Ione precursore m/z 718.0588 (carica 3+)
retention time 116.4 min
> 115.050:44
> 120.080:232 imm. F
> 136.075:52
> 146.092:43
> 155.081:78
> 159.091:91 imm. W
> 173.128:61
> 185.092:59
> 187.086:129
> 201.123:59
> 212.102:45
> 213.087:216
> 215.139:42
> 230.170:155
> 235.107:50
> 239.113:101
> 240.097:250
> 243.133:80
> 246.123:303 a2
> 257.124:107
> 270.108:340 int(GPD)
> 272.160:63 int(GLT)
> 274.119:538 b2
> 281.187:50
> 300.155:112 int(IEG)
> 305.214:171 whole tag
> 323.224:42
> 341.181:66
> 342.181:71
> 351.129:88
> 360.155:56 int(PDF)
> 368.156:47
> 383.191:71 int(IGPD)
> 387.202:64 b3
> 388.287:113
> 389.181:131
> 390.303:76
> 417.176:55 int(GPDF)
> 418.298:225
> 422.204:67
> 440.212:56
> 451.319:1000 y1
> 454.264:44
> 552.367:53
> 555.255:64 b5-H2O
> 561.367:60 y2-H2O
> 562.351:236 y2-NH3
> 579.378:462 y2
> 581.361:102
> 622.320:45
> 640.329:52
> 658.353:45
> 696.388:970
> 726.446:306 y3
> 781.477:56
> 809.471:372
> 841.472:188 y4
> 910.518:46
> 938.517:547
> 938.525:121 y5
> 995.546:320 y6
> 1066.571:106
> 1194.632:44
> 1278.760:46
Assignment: SWIEGLTGLSIGPDFQK(+304.21) (99%)
Mods: a TMTpro tag on K17 | Elemental formula: C93[13C]7H155N21[15N]2O29 | Calculated monoisotopic mass: 2151.1537 Da | Error: +0.4 ppm | Explained intensity: 49% | Cleavages seen: 8 of 16 | Protein match: Calponin-2 (Cnn2, Q08093) | Taxon: Mus musculus | Precursor neutral mass: 2151.155 Da

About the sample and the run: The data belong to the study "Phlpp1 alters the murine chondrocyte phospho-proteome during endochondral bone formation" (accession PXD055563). The sample was prepared from Mus musculus. Experimental condition: material: chondrocytes; extract: total protein (unenriched); fraction: 10. Cleavage enzyme: trypsin. The measurements were made on Orbitrap Fusion Lumos.